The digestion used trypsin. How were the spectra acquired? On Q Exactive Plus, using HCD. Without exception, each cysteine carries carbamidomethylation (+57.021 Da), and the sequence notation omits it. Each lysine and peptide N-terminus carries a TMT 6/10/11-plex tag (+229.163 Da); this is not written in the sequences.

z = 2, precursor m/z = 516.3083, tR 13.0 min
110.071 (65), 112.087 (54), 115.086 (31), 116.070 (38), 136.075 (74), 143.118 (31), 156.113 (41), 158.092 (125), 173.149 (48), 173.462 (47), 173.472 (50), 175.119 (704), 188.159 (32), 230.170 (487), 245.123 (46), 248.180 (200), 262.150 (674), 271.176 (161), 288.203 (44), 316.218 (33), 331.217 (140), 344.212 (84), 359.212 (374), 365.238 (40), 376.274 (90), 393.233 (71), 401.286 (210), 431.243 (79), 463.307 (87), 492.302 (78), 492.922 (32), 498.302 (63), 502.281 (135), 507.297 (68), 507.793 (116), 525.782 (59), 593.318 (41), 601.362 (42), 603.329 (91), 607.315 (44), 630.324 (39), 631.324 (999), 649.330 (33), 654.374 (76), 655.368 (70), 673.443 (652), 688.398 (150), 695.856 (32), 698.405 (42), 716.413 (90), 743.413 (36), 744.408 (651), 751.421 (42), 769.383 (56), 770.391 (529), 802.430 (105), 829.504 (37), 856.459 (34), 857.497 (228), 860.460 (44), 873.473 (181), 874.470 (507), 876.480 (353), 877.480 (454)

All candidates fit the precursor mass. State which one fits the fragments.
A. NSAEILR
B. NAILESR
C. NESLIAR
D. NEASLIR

Candidate A. The counts of b and y ions that match are 11 for A, 5 for B, 4 for C and 8 for D.

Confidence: probable, 90%
Assignments:
imm. R-NH3 112.087
y1-NH3 158.092
y1 175.119
whole tag 230.170
y2-NH3 271.176
y2 288.203
a1 316.218
b1 344.212
y3 401.286
b2 431.243
b3 502.281
prec-H2O++ 507.297
prec-NH3++ 507.793
y5 601.362
a4 603.329
b4 631.324
y6 688.398
a5 716.413
b5 744.408
b6 857.497